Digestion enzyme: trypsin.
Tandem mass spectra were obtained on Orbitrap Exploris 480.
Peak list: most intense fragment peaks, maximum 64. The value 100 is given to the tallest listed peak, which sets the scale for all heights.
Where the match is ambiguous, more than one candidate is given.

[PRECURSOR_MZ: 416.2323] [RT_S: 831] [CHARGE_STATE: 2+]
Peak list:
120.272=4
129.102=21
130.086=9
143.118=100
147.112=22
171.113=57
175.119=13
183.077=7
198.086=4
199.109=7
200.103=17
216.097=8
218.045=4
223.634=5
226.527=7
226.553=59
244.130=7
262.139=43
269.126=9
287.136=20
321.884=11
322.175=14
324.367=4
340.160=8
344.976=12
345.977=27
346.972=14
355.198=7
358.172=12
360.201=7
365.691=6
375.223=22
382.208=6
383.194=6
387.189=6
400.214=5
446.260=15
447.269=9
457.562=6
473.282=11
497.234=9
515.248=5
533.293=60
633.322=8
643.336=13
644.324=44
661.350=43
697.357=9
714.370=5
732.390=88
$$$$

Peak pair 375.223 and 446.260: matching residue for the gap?
The step is 71.037; alanine (A) has residue mass 71.037 and matches it.

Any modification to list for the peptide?
No reportable modification.

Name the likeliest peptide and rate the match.
VAQSAIDK
Reliability: very strong

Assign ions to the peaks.
y1-H2O: 129.102
y1-NH3: 130.086
a2: 143.118
y1: 147.112
b2: 171.113
internal QS-H2O: 198.086
internal AQ: 200.103
internal QS: 216.097
y4^2+: 223.634
y2-H2O: 244.130
y2: 262.139
internal AQS-H2O: 269.126
internal AQS: 287.136
y6-H2O^2+: 322.175
internal AQSA: 358.172
y3: 375.223
internal SAID: 387.189
y4: 446.260
y5: 533.293
y6-H2O: 643.336
y6-NH3: 644.324
y6: 661.350
y7-H2O: 714.370
y7: 732.390

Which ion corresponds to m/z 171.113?
m/z: 171.113 | Ion: b2 | Description: the first 2 residues (VA), charge 1+

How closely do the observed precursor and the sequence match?
With a calculated m/z of 416.2322, the error comes to +0.3 ppm.